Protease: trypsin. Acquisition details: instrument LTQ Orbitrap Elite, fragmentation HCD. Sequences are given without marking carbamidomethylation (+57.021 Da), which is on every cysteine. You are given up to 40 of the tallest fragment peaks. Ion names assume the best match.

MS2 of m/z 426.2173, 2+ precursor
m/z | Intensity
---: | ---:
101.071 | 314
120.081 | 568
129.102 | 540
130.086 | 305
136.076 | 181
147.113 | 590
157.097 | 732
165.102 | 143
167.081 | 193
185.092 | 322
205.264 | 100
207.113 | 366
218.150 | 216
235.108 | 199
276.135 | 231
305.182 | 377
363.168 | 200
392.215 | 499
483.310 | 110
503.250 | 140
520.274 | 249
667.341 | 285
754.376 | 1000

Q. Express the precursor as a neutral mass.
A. The calculation (m/z − 1.00728) × 2 returns 850.420 Da.

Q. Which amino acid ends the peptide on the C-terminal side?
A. Lysine, K.

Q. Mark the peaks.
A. 147.113 y1 | 218.150 y2 | 305.182 y3 | 392.215 y4 | 520.274 y5 | 667.341 y6 | 754.376 y7 | 185.092 b2 | 129.102 y1-18 | 130.086 y1-17 | 503.250 y5-17 | 167.081 b2-18 | 157.097 a2 | 207.113 internal-SF-28 | 235.108 internal-SF | 276.135 internal-FQ | 363.168 internal-SFQ | 101.071 immonium Q | 120.081 immonium F

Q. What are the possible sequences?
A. PSFQSSAK
Confidence in the match: 99%

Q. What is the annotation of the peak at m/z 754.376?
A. The ion y7 accounts for m/z 754.376: the last 7 residues (SFQSSAK), charge 1+.

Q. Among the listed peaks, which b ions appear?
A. b2.

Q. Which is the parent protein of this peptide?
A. GAS2-like protein 3 (GAS2L3, Q86XJ1), residues 513 to 520.